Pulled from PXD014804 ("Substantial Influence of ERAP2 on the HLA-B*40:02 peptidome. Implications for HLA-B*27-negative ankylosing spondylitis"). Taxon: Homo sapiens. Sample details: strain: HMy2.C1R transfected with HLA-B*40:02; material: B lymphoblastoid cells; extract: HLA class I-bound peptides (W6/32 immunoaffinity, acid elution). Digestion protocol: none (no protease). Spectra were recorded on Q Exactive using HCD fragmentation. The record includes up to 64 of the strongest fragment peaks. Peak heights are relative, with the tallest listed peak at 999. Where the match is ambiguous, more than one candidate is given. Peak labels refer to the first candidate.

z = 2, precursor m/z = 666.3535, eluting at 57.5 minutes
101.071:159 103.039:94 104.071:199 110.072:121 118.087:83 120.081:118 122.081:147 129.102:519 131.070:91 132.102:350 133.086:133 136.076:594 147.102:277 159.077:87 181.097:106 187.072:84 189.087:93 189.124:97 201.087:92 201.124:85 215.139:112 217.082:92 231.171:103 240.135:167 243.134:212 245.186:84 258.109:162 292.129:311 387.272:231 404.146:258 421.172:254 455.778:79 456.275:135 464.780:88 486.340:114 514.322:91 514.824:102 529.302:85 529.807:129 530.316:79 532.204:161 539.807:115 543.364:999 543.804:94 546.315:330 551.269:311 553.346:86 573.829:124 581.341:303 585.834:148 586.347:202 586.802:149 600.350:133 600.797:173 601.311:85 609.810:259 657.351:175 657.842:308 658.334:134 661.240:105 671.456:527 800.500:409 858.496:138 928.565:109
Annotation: 132.102 [y_1], 231.171 [y_2], 387.272 [y_3], 486.340 [y_4], 543.364 [y_5], 671.456 [y_6], 800.500 [y_7], 928.565 [y_8], 464.780 [y_8²⁺], 546.315 [y_9²⁺], 404.146 [b_3], 532.204 [b_4], 661.240 [b_5], 551.269 [b_9²⁺], 455.778 [y_8-H2O²⁺], 456.275 [y_8-NH3²⁺], 657.351 [precursor-H2O²⁺], 657.842 [precursor-NH3²⁺], 258.109 [int. QE], 292.129 [int. YQ], 421.172 [int. EYQ], 101.071 [Q immonium], 136.076 [Y immonium]
Peptide candidates:
- (-17.03)-QEYQEKGVRVL, very strong
Precursor mass error: +3.3 ppm; Matched intensity: 52%; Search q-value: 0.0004; Protein's organism: Homo sapiens; Order not fixed by the main ion series: Q1-E2